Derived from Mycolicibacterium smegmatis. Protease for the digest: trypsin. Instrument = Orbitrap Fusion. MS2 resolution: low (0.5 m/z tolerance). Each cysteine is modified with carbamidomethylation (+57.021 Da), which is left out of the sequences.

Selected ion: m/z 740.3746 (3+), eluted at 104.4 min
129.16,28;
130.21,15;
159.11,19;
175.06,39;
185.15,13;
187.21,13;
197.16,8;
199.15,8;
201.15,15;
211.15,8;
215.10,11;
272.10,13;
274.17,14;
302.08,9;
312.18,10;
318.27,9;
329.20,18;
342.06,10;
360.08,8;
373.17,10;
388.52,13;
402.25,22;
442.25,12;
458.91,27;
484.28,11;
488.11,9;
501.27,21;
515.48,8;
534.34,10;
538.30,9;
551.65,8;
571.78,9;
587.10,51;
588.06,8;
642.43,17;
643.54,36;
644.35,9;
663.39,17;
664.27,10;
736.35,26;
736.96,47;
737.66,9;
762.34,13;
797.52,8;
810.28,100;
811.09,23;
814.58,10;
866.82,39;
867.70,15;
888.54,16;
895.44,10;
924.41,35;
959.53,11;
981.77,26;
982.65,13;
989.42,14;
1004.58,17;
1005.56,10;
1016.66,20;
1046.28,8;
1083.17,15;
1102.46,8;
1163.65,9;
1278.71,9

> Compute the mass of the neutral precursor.
2218.102 Da, where the mass equals 3 times (m/z − 1.00728).

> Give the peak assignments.
129.16 (b2), 159.11 (W immonium), 175.06 (y1), 373.17 (b4), 484.28 (y4-NH3), 488.11 (b5), 501.27 (y4), 587.10 (y11²⁺), 643.54 (y12²⁺), 736.35 (y13²⁺), 810.28 (y14²⁺), 814.58 (y7), 866.82 (y15²⁺), 924.41 (y16²⁺), 981.77 (y17²⁺), 1046.28 (y18²⁺)

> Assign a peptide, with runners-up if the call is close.
- AGEDDLFWLGTAEAIELGRR, almost certain, 99%

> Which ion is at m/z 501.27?
m/z 501.27 is labelled y4, which refers to the last 4 residues (LGRR), charge 1+.

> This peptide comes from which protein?
Bifunctional F420 biosynthesis protein FbiB (fbiB, A0QTG1), residues 238 to 257.